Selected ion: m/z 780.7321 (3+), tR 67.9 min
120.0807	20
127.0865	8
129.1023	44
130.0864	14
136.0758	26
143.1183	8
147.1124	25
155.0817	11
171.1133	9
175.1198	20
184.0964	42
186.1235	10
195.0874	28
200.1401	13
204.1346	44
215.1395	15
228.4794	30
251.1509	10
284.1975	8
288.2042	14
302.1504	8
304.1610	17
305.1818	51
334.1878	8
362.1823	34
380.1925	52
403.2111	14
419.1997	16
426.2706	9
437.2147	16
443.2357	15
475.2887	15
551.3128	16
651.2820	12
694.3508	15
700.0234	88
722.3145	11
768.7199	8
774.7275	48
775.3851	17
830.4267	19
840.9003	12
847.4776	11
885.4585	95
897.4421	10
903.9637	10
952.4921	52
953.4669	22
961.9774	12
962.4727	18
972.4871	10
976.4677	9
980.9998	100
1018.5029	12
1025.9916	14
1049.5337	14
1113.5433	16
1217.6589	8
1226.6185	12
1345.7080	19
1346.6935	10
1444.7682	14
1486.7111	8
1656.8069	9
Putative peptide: ELHGPFSQVEDLERVEGITGK [0.99]
Modifications: none | Chemical formula: C102H162N28O35 | Calculated mass: 2339.1757 Da | Error: -0.5 ppm | Intensity explained: 64% | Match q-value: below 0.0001 | Neutral mass: 2339.174 Da
Peak assignments: 120.0807 is imm. F; 127.0865 is internal-GP-CO; 129.1023 is y1-H2O; 130.0864 is y1-NH3; 143.1183 is internal-GI-CO; 147.1124 is y1; 155.0817 is internal-GP; 171.1133 is internal-GI; 186.1235 is y2-H2O; 195.0874 is internal-HG; 204.1346 is y2; 215.1395 is a2; 251.1509 is internal-LH; 302.1504 is internal-GPF; 305.1818 is y3; 362.1823 is b3-H2O; 380.1925 is b3; 419.1997 is b4-H2O; 437.2147 is b4; 475.2887 is y5; 551.3128 is y10++; 700.0234 is y19+++; 774.7275 is precursor-H2O+++; 830.4267 is y15++; 903.9637 is y16++; 952.4921 is y17++; 953.4669 is b17-NH3++; 961.9774 is b17++; 962.4727 is b17++ isotope; 972.4871 is y18-NH3++; 980.9998 is y18++; 1018.5029 is b18++; 1049.5337 is y19++; 1345.7080 is y12; 1444.7682 is y13

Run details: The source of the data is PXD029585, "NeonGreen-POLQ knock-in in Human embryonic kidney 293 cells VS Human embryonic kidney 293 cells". Sample from Homo sapiens. Sample conditions: strain: HEK-293T; material: nuclear extract; extract: mNeonGreen-Trap immunoprecipitation. The proteins underwent trypsin digestion. The instrument in this experiment was Orbitrap Exploris 480; ions were fragmented by HCD.